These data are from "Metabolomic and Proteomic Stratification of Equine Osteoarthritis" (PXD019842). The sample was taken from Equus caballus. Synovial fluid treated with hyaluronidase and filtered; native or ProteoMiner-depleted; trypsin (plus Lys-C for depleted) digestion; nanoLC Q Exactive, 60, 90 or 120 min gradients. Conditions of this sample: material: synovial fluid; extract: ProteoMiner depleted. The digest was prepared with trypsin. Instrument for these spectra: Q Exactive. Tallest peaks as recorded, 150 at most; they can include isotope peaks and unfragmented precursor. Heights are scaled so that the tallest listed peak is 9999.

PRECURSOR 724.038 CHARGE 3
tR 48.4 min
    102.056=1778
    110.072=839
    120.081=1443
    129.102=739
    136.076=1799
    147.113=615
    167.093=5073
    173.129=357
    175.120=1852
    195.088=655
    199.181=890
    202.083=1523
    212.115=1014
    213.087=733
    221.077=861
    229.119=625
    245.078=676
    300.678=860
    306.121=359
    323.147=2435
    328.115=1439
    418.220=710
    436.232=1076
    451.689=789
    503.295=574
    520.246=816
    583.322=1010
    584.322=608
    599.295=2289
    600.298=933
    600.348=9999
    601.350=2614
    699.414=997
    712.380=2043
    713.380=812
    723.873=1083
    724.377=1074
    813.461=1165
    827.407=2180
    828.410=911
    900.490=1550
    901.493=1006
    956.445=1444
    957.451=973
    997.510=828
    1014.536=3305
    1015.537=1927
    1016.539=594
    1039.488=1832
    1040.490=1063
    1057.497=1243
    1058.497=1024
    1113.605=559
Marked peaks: y1 +R = 175.12, y4 +TNI = 503.30, y5 +P = 600.35, y5^2 = 300.68, y6 +V = 699.41, y7 +N = 813.46, y8 +S = 900.49, y9 +N = 1014.54, y10 +V = 1113.61, b1 +[Carbamidomethyl]-H = 195.09, b2 +Q = 323.15, b3 +L = 436.23, b4 +Y = 599.30, b5 +I = 712.38, b6 +D = 827.41, b7 +E = 956.45, b8 +T = 1057.50, y5-17 = 583.32, y9-17 = 997.51, b2-17 = 306.12, b3-18 = 418.22, b8-18 = 1039.49, b8-18^2 = 520.25, a1 = 167.09, int NS = 202.08, int ID = 229.12, int DE = 245.08, immonium E = 102.06, immonium H = 110.07, immonium Y = 136.08, y5-17+i = 584.32, b4+i = 600.30, y5+i = 601.35, b5+i = 713.38, b6+i = 828.41, y8+i = 901.49, b7+i = 957.45, y9+i = 1015.54, y9+2i = 1016.54, b8-18+i = 1040.49, b8+i = 1058.50
Candidate peptides:
  [Carbamidomethyl]-HQLYIDETVNSNVPTNIR (prob. 0.55)
  H[Carbamidomethyl]QLYIDETVNSNVPTNIR (prob. 0.35)
From protein: Fibrinogen beta chain (FGB, F6PH38)
Position in protein: 183-200
Neutral mass: 2169.092 Da